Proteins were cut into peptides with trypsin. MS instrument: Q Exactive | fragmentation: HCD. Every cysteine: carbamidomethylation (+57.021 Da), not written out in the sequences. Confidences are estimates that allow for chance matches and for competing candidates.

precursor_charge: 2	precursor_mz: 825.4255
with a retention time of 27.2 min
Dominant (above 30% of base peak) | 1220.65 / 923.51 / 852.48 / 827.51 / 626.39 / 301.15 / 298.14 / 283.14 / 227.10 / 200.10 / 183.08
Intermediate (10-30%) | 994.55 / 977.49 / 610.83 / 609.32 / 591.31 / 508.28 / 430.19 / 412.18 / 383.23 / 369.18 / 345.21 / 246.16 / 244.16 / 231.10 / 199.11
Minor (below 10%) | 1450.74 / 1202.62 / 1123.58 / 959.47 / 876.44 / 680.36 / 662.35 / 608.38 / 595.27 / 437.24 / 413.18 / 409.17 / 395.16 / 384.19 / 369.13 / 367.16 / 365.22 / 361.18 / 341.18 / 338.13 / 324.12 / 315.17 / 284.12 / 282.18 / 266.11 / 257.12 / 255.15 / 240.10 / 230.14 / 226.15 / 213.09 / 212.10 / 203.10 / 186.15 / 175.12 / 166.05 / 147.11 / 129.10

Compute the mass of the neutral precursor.
By the relation M = (m/z − 1.00728) × 2, M is 1648.836 Da.

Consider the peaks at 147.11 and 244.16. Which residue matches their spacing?
For a gap of 97.05, the match is proline (P), with residue mass 97.05.

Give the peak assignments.
147.11 y1, 244.16 y2, 345.21 y3, 626.39 y6, 852.48 y8, 923.51 y9, 994.55 y10, 1220.65 y12, 610.83 y12 2+, 1450.74 y14, 200.10 b2, 301.15 b3, 430.19 b4, 129.10 y1-H2O, 226.15 y2-H2O, 183.08 b2-NH3, 283.14 b3-H2O, 284.12 b3-NH3, 412.18 b4-H2O, 199.11 internal-TP, 203.10 internal-TE-CO, 213.09 internal-TE-H2O, 227.10 internal-EP, 231.10 internal-TE, 282.18 internal-PLA, 298.14 internal-PEA, 383.23 internal-PLAT, 437.24 internal-PEPL, 508.28 internal-PEPLA, 595.27 internal-PEAAPE, 609.32 internal-PEPLAT

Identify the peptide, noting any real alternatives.
AQTEPEAAPEPLATPK [firm]

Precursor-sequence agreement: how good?
The calculated m/z equals 825.4227; accordingly, the error equals +3.4 ppm.

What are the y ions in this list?
y1, y2, y3, y6, y8, y9, y10, y12 and y14.

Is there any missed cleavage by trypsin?
It has none.

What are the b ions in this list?
b2, b3 and b4.